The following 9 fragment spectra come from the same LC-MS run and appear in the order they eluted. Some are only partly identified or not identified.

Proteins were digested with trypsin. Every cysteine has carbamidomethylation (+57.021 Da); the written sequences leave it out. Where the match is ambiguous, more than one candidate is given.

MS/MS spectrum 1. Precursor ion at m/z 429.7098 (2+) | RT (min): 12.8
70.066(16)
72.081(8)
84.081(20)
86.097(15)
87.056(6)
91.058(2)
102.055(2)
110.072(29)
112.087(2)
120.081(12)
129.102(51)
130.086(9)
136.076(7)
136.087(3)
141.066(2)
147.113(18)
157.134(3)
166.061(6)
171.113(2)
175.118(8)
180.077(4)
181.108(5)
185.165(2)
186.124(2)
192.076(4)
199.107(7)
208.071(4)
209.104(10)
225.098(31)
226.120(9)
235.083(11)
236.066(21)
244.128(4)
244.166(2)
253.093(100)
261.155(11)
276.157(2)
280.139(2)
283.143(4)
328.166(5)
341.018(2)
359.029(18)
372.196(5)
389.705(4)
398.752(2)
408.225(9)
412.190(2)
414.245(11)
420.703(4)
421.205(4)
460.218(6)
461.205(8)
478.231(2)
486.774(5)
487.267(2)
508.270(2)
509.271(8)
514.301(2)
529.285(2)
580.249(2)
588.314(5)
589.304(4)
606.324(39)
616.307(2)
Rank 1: DHPTFNK
ID confidence: 99%
Monoisotopic mass: 857.4032 Da
Stretches of unproven order: none
Marked peaks: 70.07 immonium P, 84.08 immonium K-NH3, 87.06 immonium N, 110.07 immonium H, 120.08 immonium F, 129.10 y1-H2O, 130.09 y1-NH3, 147.11 y1, 171.11 internal-PT-CO, 199.11 internal-PT, 225.10 a2, 235.08 b2-H2O, 244.13 y2-NH3, 253.09 b2, 261.16 y2, 372.20 y6^2, 408.23 y3, 420.70 parent-H2O^2, 460.22 internal-PTFN, 509.27 y4, 580.25 b5-H2O, 588.31 y5-H2O, 606.32 y5

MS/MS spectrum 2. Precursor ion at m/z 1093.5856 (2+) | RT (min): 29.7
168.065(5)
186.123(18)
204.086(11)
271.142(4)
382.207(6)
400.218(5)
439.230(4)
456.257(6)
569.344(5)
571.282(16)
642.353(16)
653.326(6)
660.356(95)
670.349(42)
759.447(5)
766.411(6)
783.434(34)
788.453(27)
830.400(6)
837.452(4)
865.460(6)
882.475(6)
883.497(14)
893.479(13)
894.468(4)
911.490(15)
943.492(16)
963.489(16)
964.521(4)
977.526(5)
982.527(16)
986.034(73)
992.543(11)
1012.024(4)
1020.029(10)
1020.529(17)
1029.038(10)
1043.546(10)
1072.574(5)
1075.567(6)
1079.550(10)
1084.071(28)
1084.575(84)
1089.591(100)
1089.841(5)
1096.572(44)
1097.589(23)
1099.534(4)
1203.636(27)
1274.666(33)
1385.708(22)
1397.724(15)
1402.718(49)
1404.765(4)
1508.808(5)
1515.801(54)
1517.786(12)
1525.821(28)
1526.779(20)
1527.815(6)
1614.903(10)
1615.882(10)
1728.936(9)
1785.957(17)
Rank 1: VDGKGNVIQANPGFKPSSEIK selected as M+1
ID confidence: 99%
Monoisotopic mass: 2184.1539 Da
Stretches of unproven order: G3-K4, G13-F14, P16-E19
Marked peaks: 186.12 internal-GK, 271.14 internal-GNV, 382.21 b4-H2O, 400.22 b4, 439.23 b5-H2O, 571.28 b6, 642.35 y6-H2O, 653.33 b7-NH3, 660.36 y6, 670.35 b7, 766.41 b8-NH3, 783.43 b8, 788.45 y7, 883.50 a9, 893.48 y17^2, 894.47 b9-NH3, 911.49 b9, 963.49 b19^2, 964.52 b10-H2O, 977.53 y19-NH3^2, 982.53 b10, 986.03 y19^2, 992.54 y9, 1020.03 b20^2, 1020.53 b20^2+i, 1043.55 y20^2, 1072.57 y10-NH3, 1079.55 b11-NH3, 1084.07 parent-H2O^2, 1084.58 parent-NH3^2, 1089.59 y10, 1096.57 b11, 1203.64 y11, 1274.67 y12, 1385.71 y13-NH3, 1397.72 b14, 1402.72 y13, 1515.80 y14, 1525.82 b15, 1614.90 y15, 1728.94 y16, 1785.96 y17

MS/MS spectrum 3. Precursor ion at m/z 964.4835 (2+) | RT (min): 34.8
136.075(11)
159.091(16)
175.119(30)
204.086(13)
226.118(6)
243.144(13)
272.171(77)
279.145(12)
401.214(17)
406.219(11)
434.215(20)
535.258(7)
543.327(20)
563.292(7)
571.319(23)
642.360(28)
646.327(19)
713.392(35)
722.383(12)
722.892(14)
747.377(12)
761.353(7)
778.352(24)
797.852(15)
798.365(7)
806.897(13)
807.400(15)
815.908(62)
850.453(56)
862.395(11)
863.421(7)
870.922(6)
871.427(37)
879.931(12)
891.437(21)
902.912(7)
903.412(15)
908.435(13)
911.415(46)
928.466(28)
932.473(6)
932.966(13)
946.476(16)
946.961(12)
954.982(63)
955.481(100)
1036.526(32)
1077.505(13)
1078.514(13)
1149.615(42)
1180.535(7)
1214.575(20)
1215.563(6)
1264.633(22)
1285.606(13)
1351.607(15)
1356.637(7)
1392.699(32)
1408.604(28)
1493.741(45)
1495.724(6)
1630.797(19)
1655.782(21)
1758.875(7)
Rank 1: APQHTQDLWHAAGIEPR selected as M+1
ID confidence: 99%
Monoisotopic mass: 1925.9496 Da
Stretches of unproven order: G13-I14
Marked peaks: 159.09 immonium W, 175.12 y1, 226.12 internal-PQ, 272.17 y2, 279.15 b3-H2O, 401.21 y3, 406.22 a4, 434.22 b4, 535.26 b5, 571.32 y5, 642.36 y6, 713.39 y7, 747.38 y13^2, 778.35 b7, 806.90 y14-H2O^2, 807.40 y14-NH3^2, 815.91 y14^2, 850.45 y8, 870.92 y15-H2O^2, 871.43 y15-NH3^2, 879.93 y15^2, 891.44 b8, 928.47 y16^2, 954.98 parent-H2O^2, 955.48 parent-NH3^2, 1036.53 y9, 1077.51 b9, 1078.51 b9+i, 1149.62 y10, 1214.58 b10, 1264.63 y11, 1285.61 b11, 1356.64 b12, 1392.70 y12, 1493.74 y13, 1630.80 y14, 1655.78 b15, 1758.88 y15

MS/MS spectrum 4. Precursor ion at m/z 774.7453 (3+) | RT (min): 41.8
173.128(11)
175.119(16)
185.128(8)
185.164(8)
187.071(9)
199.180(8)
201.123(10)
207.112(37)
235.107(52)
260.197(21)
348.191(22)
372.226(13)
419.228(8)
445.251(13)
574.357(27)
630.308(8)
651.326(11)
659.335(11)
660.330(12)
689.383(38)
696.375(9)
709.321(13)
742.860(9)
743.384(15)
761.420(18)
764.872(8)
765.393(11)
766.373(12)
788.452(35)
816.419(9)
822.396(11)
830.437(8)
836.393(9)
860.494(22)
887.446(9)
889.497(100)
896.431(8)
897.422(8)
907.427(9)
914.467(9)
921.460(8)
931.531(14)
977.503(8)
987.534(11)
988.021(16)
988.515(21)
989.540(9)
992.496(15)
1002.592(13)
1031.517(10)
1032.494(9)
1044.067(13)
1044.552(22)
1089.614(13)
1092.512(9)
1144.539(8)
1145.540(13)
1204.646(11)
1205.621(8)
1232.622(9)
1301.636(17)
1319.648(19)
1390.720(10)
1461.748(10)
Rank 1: YALADKVVAGEDSITVDGKEIK selected as M+1
ID confidence: 99%
Monoisotopic mass: 2320.2162 Da
Stretches of unproven order: Y1-A2, D5-K6, G10-E11, G18-E20, I21-K22
Marked peaks: 173.13 internal-SI-CO, 185.13 internal-AL, 187.07 internal-AD, 201.12 internal-SI, 207.11 a2, 235.11 b2, 260.20 y2, 348.19 b3, 419.23 b4, 445.25 y8^2, 574.36 y5, 651.33 b13-H2O^2, 660.33 b13^2, 689.38 y6, 696.38 y20^3, 761.42 b7, 788.45 y7, 830.44 y16^2, 860.49 b8, 889.50 y8, 931.53 b9, 987.53 y19^2, 1002.59 y9, 1031.52 b20^2, 1044.07 y20^2, 1089.61 y10, 1204.65 y11, 1232.62 b12, 1301.64 b13-H2O, 1319.65 b13, 1390.72 y13, 1461.75 y14

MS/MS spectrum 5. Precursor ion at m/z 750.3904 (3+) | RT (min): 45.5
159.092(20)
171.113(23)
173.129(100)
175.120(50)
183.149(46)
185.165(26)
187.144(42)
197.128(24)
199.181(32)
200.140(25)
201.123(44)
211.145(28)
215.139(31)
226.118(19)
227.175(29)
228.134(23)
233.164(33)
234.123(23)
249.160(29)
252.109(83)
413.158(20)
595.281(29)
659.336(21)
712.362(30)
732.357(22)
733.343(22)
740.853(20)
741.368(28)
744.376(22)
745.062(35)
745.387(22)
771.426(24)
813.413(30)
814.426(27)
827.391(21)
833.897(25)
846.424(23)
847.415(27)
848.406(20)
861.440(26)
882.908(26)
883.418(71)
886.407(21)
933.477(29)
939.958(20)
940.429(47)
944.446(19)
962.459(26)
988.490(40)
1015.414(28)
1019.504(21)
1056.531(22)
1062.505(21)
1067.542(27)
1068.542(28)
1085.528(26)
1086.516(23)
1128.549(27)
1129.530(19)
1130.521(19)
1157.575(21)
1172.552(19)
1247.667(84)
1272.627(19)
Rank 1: IPIDLHTHYTSGVASMTYLK selected as M+2
ID confidence: 75%
Lower-ranked matches: something else, probability 25%
Marked peaks: 183.15 a2, 211.15 b2, 659.34 b12-H2O^2, 744.38 b14-H2O^2, 813.41 y7, 848.41 y15^2, 962.46 y17^2, 1056.53 y10, 1067.54 y19^2, 1157.58 y11

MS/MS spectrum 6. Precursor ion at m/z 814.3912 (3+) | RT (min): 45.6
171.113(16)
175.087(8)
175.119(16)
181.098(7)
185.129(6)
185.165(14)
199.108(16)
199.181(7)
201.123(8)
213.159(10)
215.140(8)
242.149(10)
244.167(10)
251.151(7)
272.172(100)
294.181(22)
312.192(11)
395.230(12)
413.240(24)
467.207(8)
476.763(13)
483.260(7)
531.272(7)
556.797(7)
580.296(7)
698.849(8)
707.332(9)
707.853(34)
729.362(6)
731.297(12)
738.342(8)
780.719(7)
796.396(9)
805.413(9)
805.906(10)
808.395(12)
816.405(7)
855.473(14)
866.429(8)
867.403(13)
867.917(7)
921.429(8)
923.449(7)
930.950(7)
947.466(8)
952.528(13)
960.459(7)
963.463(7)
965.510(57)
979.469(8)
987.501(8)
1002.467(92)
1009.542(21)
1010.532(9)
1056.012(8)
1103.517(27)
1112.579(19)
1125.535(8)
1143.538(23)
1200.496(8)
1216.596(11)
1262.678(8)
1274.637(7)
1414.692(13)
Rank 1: TPMHISEM[+15.9949]EQKFPEAFVQFK selected as M+1
ID confidence: 90%
Monoisotopic mass: 2439.1603 Da
Stretches of unproven order: T1-P2, S6-Q10, P13-Q18, F19-K20
Marked peaks: 171.11 a2, 181.10 b2-H2O, 199.11 b2, 294.18 y2, 467.21 b4, 483.26 y8^2, 556.80 y9^2, 580.30 b5, 738.34 b12^2, 808.40 parent-NH3^3, 930.95 y15^2, 965.51 y8, 987.50 y16^2, 1056.01 y17^2, 1112.58 y9, 1200.50 b10

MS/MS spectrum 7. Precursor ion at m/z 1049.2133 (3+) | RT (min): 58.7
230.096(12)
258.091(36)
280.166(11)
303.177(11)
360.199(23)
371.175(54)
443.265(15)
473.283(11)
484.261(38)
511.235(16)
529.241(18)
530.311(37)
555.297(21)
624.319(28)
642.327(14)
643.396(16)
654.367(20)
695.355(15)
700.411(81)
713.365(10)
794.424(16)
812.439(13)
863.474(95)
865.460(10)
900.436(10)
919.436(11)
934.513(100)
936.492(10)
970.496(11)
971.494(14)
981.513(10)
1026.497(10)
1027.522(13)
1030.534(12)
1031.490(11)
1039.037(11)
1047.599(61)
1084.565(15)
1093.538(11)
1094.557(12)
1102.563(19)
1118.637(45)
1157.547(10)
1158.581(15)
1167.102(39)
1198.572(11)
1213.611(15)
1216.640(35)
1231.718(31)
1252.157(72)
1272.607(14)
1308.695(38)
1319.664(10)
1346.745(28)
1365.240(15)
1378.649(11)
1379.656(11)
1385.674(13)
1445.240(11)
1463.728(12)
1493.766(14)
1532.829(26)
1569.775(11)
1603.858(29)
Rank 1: GTPCLIAVEQDATGKAWDLALAYGLGIGGAR selected as M+1
ID confidence: 99%
Monoisotopic mass: 3143.6074 Da
Stretches of unproven order: G1-T2, Q10-K15, G29-R31
Marked peaks: 230.10 internal-PC-CO, 258.09 internal-PC, 303.18 y3, 360.20 y4, 371.18 internal-PCL, 473.28 y5, 484.26 internal-PCLI, 511.24 b5-H2O, 529.24 b5, 530.31 y6, 555.30 internal-PCLIA, 624.32 b6-H2O, 642.33 b6, 643.40 y7, 654.37 internal-PCLIAV, 695.36 b7-H2O, 700.41 y8, 713.37 b7, 794.42 b8-H2O, 812.44 b8, 863.47 y9, 934.51 y10, 1047.60 y11, 1102.56 y22^2, 1118.64 y12, 1158.58 y23-NH3^2, 1167.10 y23^2, 1216.64 y24^2, 1231.72 y13, 1252.16 y25^2, 1308.70 y26^2, 1346.75 y14, 1365.24 y27^2, 1445.24 y28^2, 1493.77 y29^2, 1532.83 y15, 1603.86 y16

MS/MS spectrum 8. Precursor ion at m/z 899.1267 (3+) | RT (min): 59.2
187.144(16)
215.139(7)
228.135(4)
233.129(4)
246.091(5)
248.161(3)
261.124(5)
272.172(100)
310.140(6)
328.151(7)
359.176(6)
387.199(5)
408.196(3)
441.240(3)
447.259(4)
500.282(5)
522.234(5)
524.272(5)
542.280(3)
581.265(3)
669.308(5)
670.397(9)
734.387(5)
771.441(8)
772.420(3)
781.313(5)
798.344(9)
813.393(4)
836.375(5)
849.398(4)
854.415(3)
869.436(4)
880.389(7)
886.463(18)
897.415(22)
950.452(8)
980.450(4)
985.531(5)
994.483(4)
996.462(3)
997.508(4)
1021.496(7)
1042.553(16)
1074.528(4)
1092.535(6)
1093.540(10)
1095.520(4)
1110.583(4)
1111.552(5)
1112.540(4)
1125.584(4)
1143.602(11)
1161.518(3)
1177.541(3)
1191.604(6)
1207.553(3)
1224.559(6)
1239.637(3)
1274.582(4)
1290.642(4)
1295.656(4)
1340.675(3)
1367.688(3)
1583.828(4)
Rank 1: TIPYFNFEVPTELTGVDTGILDPR selected as M+1
ID confidence: 99%
Monoisotopic mass: 2693.3588 Da
Stretches of unproven order: T1-I2, P3-V9, P10-L13, T18-I20, P23-R24
Marked peaks: 187.14 a2, 215.14 b2, 233.13 internal-PY-CO, 261.12 internal-PY, 272.17 y2, 310.14 internal-PTE-H2O, 328.15 internal-PTE, 387.20 y3, 500.28 y4, 522.23 internal-PYFN, 542.28 internal-PTELT, 669.31 internal-PYFNF, 771.44 y7, 798.34 internal-PYFNFE, 869.44 y8-NH3, 886.46 y8, 985.53 y9, 1042.55 y10, 1093.54 b9-H2O, 1111.55 b9, 1125.58 y11-H2O, 1143.60 y11, 1583.83 y15

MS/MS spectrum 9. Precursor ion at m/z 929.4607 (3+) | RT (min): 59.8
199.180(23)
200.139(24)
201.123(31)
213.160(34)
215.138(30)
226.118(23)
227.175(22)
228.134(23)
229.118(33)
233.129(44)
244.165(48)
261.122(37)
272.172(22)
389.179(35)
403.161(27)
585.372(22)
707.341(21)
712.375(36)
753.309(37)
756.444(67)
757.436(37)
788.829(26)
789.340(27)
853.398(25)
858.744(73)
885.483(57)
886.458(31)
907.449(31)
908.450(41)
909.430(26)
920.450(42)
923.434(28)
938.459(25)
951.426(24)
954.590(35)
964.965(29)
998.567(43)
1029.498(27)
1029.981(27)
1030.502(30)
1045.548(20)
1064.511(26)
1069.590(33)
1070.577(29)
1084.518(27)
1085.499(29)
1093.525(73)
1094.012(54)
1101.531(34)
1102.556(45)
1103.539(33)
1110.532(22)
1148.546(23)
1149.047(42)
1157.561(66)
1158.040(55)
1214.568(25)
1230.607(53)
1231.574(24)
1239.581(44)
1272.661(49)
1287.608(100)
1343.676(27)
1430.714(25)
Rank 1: VLPYQQEDFEGLFEALEGNPVTIR with a sodium ion in place of a proton (+21.982 Da) (unlocalised)
ID confidence: 40%
Lower-ranked matches: something else, probability 60%
Marked peaks: 213.16 b2, 389.18 internal-PYQ, 585.37 y5, 712.38 b6-NH3, 756.44 y7, 858.74 y22^3, 885.48 y8, 907.45 y16^2, 964.97 y17^2, 998.57 y9, 1029.50 y18^2, 1069.59 y10, 1084.52 y19-H2O^2, 1093.53 y19^2, 1148.55 y20-H2O^2, 1149.05 y20-NH3^2, 1157.56 y20^2, 1287.61 y22^2